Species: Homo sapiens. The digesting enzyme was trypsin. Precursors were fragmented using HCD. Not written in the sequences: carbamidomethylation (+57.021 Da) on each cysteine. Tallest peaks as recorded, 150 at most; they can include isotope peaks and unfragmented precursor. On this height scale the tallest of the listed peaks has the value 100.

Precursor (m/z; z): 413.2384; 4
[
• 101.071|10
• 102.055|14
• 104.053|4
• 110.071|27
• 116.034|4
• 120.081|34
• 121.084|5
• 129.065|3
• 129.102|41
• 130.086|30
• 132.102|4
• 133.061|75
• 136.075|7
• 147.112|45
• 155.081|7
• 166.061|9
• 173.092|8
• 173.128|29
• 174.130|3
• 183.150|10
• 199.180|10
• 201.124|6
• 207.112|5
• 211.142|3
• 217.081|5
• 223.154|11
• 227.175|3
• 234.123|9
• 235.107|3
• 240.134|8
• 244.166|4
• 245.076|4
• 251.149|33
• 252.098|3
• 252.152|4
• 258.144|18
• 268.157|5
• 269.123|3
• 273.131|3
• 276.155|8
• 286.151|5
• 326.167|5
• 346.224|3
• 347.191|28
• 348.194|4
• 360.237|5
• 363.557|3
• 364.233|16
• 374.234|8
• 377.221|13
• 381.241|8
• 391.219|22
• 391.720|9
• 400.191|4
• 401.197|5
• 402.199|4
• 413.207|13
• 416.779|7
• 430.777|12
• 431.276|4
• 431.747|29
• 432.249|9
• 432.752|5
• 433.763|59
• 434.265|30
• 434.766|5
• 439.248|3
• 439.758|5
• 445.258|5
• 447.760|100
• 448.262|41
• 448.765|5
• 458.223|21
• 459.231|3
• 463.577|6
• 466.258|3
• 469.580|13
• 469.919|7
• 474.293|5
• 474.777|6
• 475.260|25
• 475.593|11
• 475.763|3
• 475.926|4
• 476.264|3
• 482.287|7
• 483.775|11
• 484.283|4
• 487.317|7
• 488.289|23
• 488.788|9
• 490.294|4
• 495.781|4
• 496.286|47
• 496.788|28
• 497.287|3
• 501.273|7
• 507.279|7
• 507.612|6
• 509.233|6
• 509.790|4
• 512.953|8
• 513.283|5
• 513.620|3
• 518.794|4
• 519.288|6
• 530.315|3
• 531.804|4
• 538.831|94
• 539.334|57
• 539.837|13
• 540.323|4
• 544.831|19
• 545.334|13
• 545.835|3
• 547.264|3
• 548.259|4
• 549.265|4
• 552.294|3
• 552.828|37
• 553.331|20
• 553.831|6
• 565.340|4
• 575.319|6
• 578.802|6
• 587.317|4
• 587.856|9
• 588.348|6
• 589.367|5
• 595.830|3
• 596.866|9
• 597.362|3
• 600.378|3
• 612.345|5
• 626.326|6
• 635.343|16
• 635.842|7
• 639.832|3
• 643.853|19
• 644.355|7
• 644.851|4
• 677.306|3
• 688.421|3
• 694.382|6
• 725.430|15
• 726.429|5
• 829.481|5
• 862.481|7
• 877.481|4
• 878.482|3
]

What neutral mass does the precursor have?
Neutral mass = 4 × (m/z − 1.00728) = 1648.924 Da.

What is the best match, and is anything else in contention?
ILHLQRVIDSQAEK
Chance of being right: 99%

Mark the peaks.
147.112 (y1), 276.155 (y2), 347.191 (y3), 677.306 (y6), 587.317 (y10^2), 643.853 (y11^2), 475.260 (y12^3), 512.953 (y13^3), 227.175 (b2), 364.233 (b3), 381.241 (b6^2), 430.777 (b7^2), 487.317 (b8^2), 544.831 (b9^2), 363.557 (b9^3), 588.348 (b10^2), 129.102 (y1-H2O), 130.086 (y1-NH3), 258.144 (y2-H2O), 458.223 (y4-NH3), 273.131 (y5-NH3^2), 578.802 (y10-NH3^2), 635.343 (y11-NH3^2), 346.224 (b3-H2O), 199.180 (a2), 101.071 (immonium Q), 102.055 (immonium E), 110.071 (immonium H), 348.194 (y3 iso1), 431.276 (b7^2 iso1), 475.593 (y12^3 iso1), 475.926 (y12^3 iso2), 476.264 (y12^3 iso3), 513.283 (y13^3 iso1), 513.620 (y13^3 iso2), 545.334 (b9^2 iso1), 545.835 (b9^2 iso2), 635.842 (y11-NH3^2 iso1), 644.355 (y11^2 iso1)

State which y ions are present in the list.
y1, y2, y3, y6, y10, y11, y12 and y13.

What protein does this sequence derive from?
TNF receptor-associated factor 3 (TRAF3, Q13114), residues 316 to 329.